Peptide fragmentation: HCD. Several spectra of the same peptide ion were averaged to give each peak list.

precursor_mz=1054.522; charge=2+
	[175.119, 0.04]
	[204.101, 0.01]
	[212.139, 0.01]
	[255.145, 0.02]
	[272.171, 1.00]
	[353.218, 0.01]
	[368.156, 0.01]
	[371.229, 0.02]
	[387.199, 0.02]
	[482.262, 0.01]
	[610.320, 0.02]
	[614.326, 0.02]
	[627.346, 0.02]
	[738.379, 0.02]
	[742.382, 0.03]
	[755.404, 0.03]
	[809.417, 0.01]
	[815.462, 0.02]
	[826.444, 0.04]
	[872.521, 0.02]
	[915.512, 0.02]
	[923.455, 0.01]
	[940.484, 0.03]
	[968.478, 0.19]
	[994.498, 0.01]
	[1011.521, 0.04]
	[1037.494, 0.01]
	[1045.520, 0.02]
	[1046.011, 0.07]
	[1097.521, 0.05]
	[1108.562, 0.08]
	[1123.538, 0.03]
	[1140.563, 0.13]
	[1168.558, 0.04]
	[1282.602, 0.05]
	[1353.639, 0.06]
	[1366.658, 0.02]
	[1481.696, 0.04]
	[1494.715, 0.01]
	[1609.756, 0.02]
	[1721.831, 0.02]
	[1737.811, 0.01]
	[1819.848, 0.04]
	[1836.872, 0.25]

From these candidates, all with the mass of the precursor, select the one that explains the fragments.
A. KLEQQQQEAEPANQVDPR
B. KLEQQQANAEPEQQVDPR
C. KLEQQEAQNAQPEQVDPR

B.

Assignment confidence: confident
Peaks accounted for: 175.119 = y1, 255.145 = y2-NH3, 272.171 = y2, 353.218 = b3-H2O, 371.229 = b3, 387.199 = y3, 482.262 = b4-NH3, 610.320 = b5-NH3, 614.326 = y5, 627.346 = b5, 738.379 = b6-NH3, 742.382 = y6, 755.404 = b6, 809.417 = b7-NH3, 826.444 = b7, 923.455 = b8-NH3, 940.484 = b8, 968.478 = y8, 994.498 = b9-NH3, 1011.521 = b9, 1045.520 = precursor-H2O++, 1046.011 = precursor-NH3++, 1097.521 = y9, 1123.538 = b10-NH3, 1140.563 = b10, 1168.558 = y10, 1282.602 = y11, 1353.639 = y12, 1366.658 = b12, 1481.696 = y13, 1494.715 = b13, 1609.756 = y14, 1721.831 = b15, 1737.811 = y15, 1819.848 = b16-NH3, 1836.872 = b16